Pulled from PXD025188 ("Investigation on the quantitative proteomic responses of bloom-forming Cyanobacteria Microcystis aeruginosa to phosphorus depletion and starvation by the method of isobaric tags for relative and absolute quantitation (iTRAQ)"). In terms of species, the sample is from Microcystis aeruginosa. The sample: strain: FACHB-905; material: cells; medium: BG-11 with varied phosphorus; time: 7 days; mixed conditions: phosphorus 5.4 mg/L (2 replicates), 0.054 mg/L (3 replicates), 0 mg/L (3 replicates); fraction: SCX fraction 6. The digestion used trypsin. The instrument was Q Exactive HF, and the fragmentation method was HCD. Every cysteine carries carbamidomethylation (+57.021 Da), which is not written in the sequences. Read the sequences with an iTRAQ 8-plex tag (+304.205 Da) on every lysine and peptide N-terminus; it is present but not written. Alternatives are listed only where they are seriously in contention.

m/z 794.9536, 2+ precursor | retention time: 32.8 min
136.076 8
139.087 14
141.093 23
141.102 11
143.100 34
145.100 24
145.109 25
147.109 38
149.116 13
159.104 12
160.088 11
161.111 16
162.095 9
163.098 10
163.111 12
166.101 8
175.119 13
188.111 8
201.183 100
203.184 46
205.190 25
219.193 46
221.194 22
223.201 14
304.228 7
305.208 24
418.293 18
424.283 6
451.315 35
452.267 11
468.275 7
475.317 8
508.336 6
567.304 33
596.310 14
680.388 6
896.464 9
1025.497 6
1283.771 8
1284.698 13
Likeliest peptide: FDLTDELK
Confidence: strong, 90%
Elemental formula: C58[13C]14H117N15[15N]2O22
Explained intensity: 16%
Bond coverage: 5 of 7
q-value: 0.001
From protein: Putative restriction endonuclease domain-containing protein (MAE_59320, B0JJ46)
Protein positions: 163-170
Observed mass: 1587.893 Da
Order taken from the database: F1-D2, T4-D5
Marked peaks:
451.315	y1
567.304	b2
305.208	cleaved tag
896.464	b5
1025.497	b6
680.388	b3
424.283	a1